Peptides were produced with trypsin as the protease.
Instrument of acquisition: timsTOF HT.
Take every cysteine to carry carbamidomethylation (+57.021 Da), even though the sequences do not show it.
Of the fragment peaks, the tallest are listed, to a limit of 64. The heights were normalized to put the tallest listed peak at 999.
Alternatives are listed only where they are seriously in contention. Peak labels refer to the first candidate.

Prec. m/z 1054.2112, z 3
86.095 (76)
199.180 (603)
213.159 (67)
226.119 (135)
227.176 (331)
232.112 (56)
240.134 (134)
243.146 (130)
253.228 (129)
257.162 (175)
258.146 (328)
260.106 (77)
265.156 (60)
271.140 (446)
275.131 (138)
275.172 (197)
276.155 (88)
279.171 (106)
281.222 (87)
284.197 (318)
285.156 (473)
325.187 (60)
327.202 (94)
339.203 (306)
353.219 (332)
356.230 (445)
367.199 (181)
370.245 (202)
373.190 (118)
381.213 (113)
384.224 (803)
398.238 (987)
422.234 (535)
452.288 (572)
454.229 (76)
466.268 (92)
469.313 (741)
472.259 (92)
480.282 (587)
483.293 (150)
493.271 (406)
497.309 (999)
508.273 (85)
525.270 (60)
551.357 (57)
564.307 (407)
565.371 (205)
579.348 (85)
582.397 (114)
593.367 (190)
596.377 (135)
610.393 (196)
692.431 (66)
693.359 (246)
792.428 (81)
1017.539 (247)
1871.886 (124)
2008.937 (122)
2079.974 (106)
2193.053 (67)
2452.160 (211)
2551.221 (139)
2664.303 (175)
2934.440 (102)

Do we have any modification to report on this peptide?
Yes. Present: deamidation on Q23.

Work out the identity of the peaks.
86.095 immonium L/I; 199.180 a2; 213.159 internal VL; 226.119 internal PQ; 227.176 b2; 232.112 internal VC-28; 257.162 y2-18; 258.146 y2-17; 260.106 internal VC; 271.140 internal GNV; 275.172 y2; 284.197 b3; 285.156 internal LGN; 325.187 internal PQV; 327.202 internal NVL; 370.245 a4; 373.190 internal LVC; 381.213 b4-17; 384.224 internal LGNV; 398.238 b4; 422.234 y3; 454.229 internal PQVQ(deam); 469.313 a5; 472.259 internal VLVC; 480.282 b5-17; 493.271 y4; 497.309 b5; 525.270 internal PQVQ(deam)A; 564.307 y5; 582.397 a6; 593.367 b6-17; 610.393 b6; 692.431 b7-17; 693.359 y6; 792.428 y7; 1017.539 y9; 1871.886 y16; 2008.937 y17; 2079.974 y18; 2193.053 y19; 2452.160 y21; 2551.221 y22; 2664.303 y23; 2934.440 y26

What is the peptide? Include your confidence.
LLGNVLVCVLAHHFGHDFNPQVQ(deam)AAFQK (confidence 99%)

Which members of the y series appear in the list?
y2, y3, y4, y5, y6, y7, y9, y16, y17, y18, y19, y21, y22, y23 and y26.